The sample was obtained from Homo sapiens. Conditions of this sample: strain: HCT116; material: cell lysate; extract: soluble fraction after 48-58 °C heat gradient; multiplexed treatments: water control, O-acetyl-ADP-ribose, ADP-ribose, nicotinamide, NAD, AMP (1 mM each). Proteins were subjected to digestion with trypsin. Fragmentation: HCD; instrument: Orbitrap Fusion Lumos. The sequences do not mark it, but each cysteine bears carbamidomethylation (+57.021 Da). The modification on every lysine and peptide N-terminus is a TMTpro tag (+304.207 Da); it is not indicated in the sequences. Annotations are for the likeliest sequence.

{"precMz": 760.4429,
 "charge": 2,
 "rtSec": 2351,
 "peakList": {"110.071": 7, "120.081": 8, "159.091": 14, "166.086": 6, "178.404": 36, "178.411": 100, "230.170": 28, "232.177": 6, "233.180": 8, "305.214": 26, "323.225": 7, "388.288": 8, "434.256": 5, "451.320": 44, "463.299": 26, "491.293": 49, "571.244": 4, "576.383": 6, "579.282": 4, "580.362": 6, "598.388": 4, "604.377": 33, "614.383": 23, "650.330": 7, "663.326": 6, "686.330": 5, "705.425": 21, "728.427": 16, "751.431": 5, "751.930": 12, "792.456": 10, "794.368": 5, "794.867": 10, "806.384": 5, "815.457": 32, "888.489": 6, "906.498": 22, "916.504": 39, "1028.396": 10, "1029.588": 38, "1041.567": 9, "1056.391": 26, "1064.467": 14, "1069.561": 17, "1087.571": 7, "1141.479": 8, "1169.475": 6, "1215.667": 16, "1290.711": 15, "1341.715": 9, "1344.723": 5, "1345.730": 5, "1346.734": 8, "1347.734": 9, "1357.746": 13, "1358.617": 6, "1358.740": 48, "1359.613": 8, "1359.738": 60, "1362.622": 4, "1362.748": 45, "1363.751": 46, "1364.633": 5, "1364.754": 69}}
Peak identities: 451.320 (y1), 614.383 (y2), 728.427 (y3), 815.457 (y4), 916.504 (y5), 1029.588 (y6), 491.293 (b1), 604.377 (b2), 705.425 (b3), 792.456 (b4), 906.498 (b5), 1069.561 (b6), 888.489 (b5-H2O), 463.299 (a1), 576.383 (a2), 1041.567 (a6), 751.431 (parent-H2O 2+), 751.930 (parent-NH3 2+), 159.091 (immonium W), 305.214 (intact tag)
Suggested sequence: WLTSNYK (prob. 0.99)
Elemental formula: C59[13C]14H112N12[15N]4O18
Monoisotopic mass: 1518.8692 Da
Precursor error: +1.4 ppm
Bonds covered: 6 of 6
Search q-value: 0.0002
Termini: one end was not made by the enzyme